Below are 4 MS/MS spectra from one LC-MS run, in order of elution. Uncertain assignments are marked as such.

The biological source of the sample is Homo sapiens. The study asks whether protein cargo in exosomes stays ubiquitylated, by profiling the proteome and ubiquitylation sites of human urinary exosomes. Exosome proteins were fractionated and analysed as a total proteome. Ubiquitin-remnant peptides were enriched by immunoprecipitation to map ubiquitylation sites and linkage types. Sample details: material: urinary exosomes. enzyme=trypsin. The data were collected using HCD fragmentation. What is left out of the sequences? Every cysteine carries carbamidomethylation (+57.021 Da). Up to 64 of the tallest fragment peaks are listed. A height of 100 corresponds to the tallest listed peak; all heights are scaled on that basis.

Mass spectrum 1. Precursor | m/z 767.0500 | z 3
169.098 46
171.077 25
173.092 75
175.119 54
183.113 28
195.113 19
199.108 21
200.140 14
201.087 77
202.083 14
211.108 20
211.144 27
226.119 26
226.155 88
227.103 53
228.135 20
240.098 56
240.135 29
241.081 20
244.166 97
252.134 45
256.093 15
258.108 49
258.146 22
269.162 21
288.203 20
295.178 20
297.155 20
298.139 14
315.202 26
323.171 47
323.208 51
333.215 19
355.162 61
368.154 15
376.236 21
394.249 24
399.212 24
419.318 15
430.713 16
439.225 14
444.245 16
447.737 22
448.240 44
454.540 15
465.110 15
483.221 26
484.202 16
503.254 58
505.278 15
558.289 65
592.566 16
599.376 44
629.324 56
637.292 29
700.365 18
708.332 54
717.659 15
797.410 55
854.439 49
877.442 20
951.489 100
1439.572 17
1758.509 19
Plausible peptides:
  AEPPKAPEQEQAAPGPAAGGEAPK at M+1, fairly high
Mods: none; Chemical formula: C99H156N28O35; Theoretical neutral mass: 2297.1288 Da; Explained intensity: 59%; From protein: Brain acid soluble protein 1 (BASP1, P80723); Precursor neutral mass: 2298.128 Da (M+1 peak)
Assignments:
169.098 46 unassigned
171.077 25 unassigned
173.092 75 a2
175.119 54 unassigned
183.113 28 unassigned
195.113 19 unassigned
199.108 21 unassigned
200.140 14 unassigned
201.087 77 b2
202.083 14 unassigned
211.108 20 unassigned
211.144 27 unassigned
226.119 26 internal-APG
226.155 88 y2-H2O
227.103 53 unassigned
228.135 20 unassigned
240.098 56 internal-GEA-H2O
240.135 29 internal-AAP
241.081 20 unassigned
244.166 97 y2
252.134 45 internal-PGP
256.093 15 unassigned
258.108 49 internal-GEA
258.146 22 unassigned
269.162 21 unassigned
288.203 20 unassigned
295.178 20 unassigned
297.155 20 internal-AAPG
298.139 14 b3
315.202 26 y3
323.171 47 internal-APGP
323.208 51 internal-PPK
333.215 19 unassigned
355.162 61 internal-PEQ
368.154 15 unassigned
376.236 21 unassigned
394.249 24 unassigned
399.212 24 y9++
419.318 15 unassigned
430.713 16 unassigned
439.225 14 unassigned
444.245 16 y4
447.737 22 unassigned
448.240 44 unassigned
454.540 15 unassigned
465.110 15 unassigned
483.221 26 internal-PAAGGE
484.202 16 internal-PEQE
503.254 58 y12-NH3++
505.278 15 b5-H2O
558.289 65 y6
592.566 16 unassigned
599.376 44 unassigned
629.324 56 y7
637.292 29 unassigned
700.365 18 y8
708.332 54 unassigned
717.659 15 unassigned
797.410 55 y9
854.439 49 y10
877.442 20 unassigned
951.489 100 y11
1439.572 17 unassigned
1758.509 19 unassigned

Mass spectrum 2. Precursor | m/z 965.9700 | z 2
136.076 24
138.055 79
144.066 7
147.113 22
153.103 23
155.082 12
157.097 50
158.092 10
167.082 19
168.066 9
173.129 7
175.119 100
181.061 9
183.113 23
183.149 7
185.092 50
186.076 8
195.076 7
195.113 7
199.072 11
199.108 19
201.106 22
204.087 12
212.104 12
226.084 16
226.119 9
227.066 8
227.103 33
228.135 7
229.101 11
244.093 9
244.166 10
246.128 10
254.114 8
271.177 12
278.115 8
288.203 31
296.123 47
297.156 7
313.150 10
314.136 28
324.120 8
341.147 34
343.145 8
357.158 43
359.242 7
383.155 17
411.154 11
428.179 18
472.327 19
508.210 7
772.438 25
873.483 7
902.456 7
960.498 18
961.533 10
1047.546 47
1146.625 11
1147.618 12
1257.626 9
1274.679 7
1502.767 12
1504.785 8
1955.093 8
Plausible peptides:
  SPENPMQVSSTGNELAIR at M+1, fairly high
Mods: none; Chemical formula: C79H132N24O30S; Theoretical neutral mass: 1928.9262 Da; Explained intensity: 65%; From protein: Cubilin (CUBN, O60494); Precursor neutral mass: 1929.925 Da (M+1 peak)
Assignments:
136.076 24 unassigned
138.055 79 unassigned
144.066 7 unassigned
147.113 22 unassigned
153.103 23 unassigned
155.082 12 unassigned
157.097 50 a2
158.092 10 y1-NH3
167.082 19 b2-H2O
168.066 9 unassigned
173.129 7 unassigned
175.119 100 y1
181.061 9 unassigned
183.113 23 unassigned
183.149 7 unassigned
185.092 50 b2
186.076 8 unassigned
195.076 7 unassigned
195.113 7 unassigned
199.072 11 unassigned
199.108 19 internal-PE-CO
201.106 22 internal-PM-CO
204.087 12 unassigned
212.104 12 internal-NP
226.084 16 internal-EN-H2O
226.119 9 unassigned
227.066 8 unassigned
227.103 33 internal-PE
228.135 7 internal-QV
229.101 11 internal-PM
244.093 9 internal-EN
244.166 10 unassigned
246.128 10 unassigned
254.114 8 unassigned
271.177 12 y2-NH3
278.115 8 unassigned
288.203 31 y2
296.123 47 b3-H2O
297.156 7 unassigned
313.150 10 unassigned
314.136 28 b3
324.120 8 unassigned
341.147 34 internal-PEN
343.145 8 internal-NPM
357.158 43 internal-PMQ
359.242 7 y3
383.155 17 unassigned
411.154 11 b4-NH3
428.179 18 b4
472.327 19 y4
508.210 7 b5-NH3
772.438 25 y7
873.483 7 y8
902.456 7 unassigned
960.498 18 y9
961.533 10 unassigned
1047.546 47 y10
1146.625 11 y11
1147.618 12 y11 isotope
1257.626 9 unassigned
1274.679 7 y12
1502.767 12 y14
1504.785 8 unassigned
1955.093 8 unassigned

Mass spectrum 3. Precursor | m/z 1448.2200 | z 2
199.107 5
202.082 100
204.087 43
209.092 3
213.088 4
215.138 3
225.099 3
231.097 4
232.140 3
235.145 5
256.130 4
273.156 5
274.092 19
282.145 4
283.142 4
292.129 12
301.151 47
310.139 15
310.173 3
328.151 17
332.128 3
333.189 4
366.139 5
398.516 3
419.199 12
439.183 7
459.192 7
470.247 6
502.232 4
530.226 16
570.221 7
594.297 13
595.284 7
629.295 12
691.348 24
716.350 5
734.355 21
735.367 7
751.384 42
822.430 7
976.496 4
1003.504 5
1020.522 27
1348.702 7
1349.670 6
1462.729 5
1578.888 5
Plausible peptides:
  SNVYQ(deam)PTEMAVVLNGGTIPTAPPSHTGR, low
  SNVYQPTEMAVVLNGGTIPTAPPSHTGR at M+1, very low
  SNVYQPTEMAVVLN(deam)GGTIPTAPPSHTGR, very low
From protein: G-protein coupled receptor family C group 5 member B (GPRC5B, Q9NZH0); Precursor neutral mass: 2894.425 Da
Assignments under the best match:
199.107 5 internal-PT
202.082 100 b2
204.087 43 unassigned
209.092 3 unassigned
213.088 4 internal-TE-H2O
215.138 3 internal-TI
225.099 3 internal-SH
231.097 4 internal-TE
232.140 3 y2
235.145 5 unassigned
256.130 4 unassigned
273.156 5 a3
274.092 19 unassigned
282.145 4 internal-PPS
283.142 4 b3-H2O
292.129 12 unassigned
301.151 47 b3
310.139 15 internal-Q(deam)PT-H2O
310.173 3 unassigned
328.151 17 internal-Q(deam)PT
332.128 3 internal-EMA
333.189 4 y3
366.139 5 unassigned
398.516 3 unassigned
419.199 12 unassigned
439.183 7 unassigned
459.192 7 internal-PTEM
470.247 6 y4
502.232 4 unassigned
530.226 16 internal-PTEMA
570.221 7 unassigned
594.297 13 unassigned
595.284 7 unassigned
629.295 12 internal-PTEMAV
691.348 24 unassigned
716.350 5 unassigned
734.355 21 y7-NH3
735.367 7 unassigned
751.384 42 y7
822.430 7 y8
976.496 4 unassigned
1003.504 5 y10-NH3
1020.522 27 y10
1348.702 7 y14
1349.670 6 unassigned
1462.729 5 y15
1578.888 5 unassigned

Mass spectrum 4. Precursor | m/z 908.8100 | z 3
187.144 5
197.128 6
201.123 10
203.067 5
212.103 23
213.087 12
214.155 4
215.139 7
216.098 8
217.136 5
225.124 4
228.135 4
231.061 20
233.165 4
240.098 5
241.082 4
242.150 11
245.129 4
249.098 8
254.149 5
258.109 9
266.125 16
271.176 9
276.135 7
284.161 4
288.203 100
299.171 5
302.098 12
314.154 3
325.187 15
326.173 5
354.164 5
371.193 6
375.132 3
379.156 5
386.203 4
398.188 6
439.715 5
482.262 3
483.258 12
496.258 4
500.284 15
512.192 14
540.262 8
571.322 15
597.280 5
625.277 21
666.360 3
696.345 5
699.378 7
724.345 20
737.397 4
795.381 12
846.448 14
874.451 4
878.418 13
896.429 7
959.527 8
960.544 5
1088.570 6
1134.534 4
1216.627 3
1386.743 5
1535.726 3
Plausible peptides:
  HQMDLVATLSQLGLQELFQAPDLR at M+1, medium
  HQMDLVATLSQ(deam)LGLQELFQAPDLR, very low
From protein: Alpha-2-antiplasmin (SERPINF2, P08697); Precursor neutral mass: 2723.408 Da (M+1 peak)
Assignments under the best match:
187.144 5 internal-TL-CO
197.128 6 internal-TL-H2O
201.123 10 internal-LS
203.067 5 unassigned
212.103 23 unassigned
213.087 12 internal-PD
214.155 4 internal-QL-CO
215.139 7 internal-TL
216.098 8 internal-SQ
217.136 5 unassigned
225.124 4 unassigned
228.135 4 unassigned
231.061 20 unassigned
233.165 4 unassigned
240.098 5 internal-QE-H2O
241.082 4 unassigned
242.150 11 internal-QL
245.129 4 unassigned
249.098 8 b2-NH3
254.149 5 unassigned
258.109 9 internal-QE
266.125 16 b2
271.176 9 y2-NH3
276.135 7 internal-FQ
284.161 4 unassigned
288.203 100 y2
299.171 5 internal-QLG
302.098 12 unassigned
314.154 3 unassigned
325.187 15 unassigned
326.173 5 internal-PDL
354.164 5 b6-NH3++
371.193 6 internal-LQE
375.132 3 internal-QMD
379.156 5 b3-H2O
386.203 4 y3-NH3
398.188 6 unassigned
439.715 5 b8-H2O++
482.262 3 unassigned
483.258 12 y4-NH3
496.258 4 b9-H2O++
500.284 15 y4
512.192 14 b4
540.262 8 b10-NH3++
571.322 15 y5
597.280 5 a5
625.277 21 b5
666.360 3 unassigned
696.345 5 a6
699.378 7 y6
724.345 20 b6
737.397 4 unassigned
795.381 12 b7
846.448 14 y7
874.451 4 unassigned
878.418 13 b8-H2O
896.429 7 b8
959.527 8 y8
960.544 5 unassigned
1088.570 6 y9
1134.534 4 unassigned
1216.627 3 y10
1386.743 5 y12
1535.726 3 unassigned